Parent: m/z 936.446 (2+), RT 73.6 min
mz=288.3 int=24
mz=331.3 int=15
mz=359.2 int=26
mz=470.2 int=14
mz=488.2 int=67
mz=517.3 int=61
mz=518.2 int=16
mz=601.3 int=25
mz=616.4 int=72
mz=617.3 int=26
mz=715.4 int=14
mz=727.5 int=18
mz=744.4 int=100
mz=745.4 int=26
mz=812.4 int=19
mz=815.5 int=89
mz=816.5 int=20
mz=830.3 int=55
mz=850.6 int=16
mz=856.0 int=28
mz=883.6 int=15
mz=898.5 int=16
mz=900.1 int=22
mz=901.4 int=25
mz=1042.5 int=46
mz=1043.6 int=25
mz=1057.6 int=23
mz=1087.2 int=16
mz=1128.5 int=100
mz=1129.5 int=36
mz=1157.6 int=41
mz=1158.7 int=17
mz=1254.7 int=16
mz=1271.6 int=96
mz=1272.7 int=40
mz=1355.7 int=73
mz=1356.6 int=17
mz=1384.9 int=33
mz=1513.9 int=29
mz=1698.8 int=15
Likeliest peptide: (cam)-DWEINDLNAQVNDLR
Confidence: 75%
Other candidates: D(cam)WEINDLNAQVNDLR (10%)
Species: Drosophila melanogaster
Annotation under the best match:
- y2, 288.3
- y4, 517.3
- y5, 616.4
- y6, 744.4
- y7, 815.5
- y9, 1042.5
- y10, 1157.6
- y11, 1271.6
- y12, 1384.9
- y13, 1513.9
- y14^2+, 850.6
- b2, 359.2
- b3, 488.2
- b4, 601.3
- b5, 715.4
- b6, 830.3
- b8, 1057.6
- b9, 1128.5
- b11, 1355.7
- y6-NH3, 727.5
- y11-NH3, 1254.7
- b3-H2O, 470.2
- b6-H2O, 812.4
- a2, 331.3
- y4 M+1, 518.2
- y5 M+1, 617.3
- y6 M+1, 745.4
- y7 M+1, 816.5
- y9 M+1, 1043.6
- b9 M+1, 1129.5
- y10 M+1, 1158.7
- y11 M+1, 1272.7
- b11 M+1, 1356.6

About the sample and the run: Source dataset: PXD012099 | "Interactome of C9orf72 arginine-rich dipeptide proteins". Sample: Drosophila melanogaster. Tandem affinity purification (protein G/streptavidin GSTAP tag, TEV cleavage) of dipeptide proteins from fly heads; trypsin digestion; C8 tip cleanup; nanoLC C18 90 min gradient; LTQ Orbitrap Velos top-15 DDA with CID; Mascot search. Experimental condition: material: brain (adult neurons); genotype: elavGS-driven polyPR (90-100 repeats) with GSTAP tag; treatment: bait: polyPR; extract: tandem affinity purification (GSTAP). Digestion enzyme: trypsin. The spectra come from LTQ Orbitrap Velos, and fragmentation was by CID. Expect fragment mass errors of up to 0.5 m/z.